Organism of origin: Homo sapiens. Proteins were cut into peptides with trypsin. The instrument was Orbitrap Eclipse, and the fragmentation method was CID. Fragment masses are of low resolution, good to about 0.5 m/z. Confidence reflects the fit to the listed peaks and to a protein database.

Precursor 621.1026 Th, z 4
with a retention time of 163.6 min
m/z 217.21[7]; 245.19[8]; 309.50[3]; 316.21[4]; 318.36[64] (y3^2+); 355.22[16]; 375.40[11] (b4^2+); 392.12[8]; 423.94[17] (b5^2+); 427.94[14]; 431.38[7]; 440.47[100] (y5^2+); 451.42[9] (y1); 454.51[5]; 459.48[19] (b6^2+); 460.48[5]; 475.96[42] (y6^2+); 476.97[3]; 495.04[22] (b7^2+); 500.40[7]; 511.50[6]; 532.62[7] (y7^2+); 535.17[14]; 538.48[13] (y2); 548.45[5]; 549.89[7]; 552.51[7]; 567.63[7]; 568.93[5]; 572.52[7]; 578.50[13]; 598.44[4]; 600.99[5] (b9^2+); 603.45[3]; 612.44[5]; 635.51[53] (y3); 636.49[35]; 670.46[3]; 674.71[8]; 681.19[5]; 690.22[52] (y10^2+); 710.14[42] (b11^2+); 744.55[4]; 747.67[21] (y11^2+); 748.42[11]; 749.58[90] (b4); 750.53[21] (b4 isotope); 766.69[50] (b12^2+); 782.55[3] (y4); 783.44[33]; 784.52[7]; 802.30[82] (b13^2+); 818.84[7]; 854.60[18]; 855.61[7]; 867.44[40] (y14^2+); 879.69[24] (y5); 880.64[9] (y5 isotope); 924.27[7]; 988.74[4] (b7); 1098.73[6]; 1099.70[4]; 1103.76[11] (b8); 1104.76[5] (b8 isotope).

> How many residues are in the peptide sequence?
Its length is 18 residues.

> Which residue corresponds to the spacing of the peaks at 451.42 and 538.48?
The step is 87.06; serine (S) has residue mass 87.03 and matches it.

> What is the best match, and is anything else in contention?
- [+304.2071]-TTELPAADPFALAPFPSK[+304.2071]	0.99

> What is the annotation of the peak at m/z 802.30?
Ion b13^2+ is the peak at m/z 802.30: the first 13 residues (TTELPAADPFALA), charge 2+.

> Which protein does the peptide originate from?
Uncharacterized protein FLJ45252 (Q6ZSR9), residues 333 to 350.

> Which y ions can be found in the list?
y1, y2, y3, y4, y5, y6, y7, y10, y11 and y14.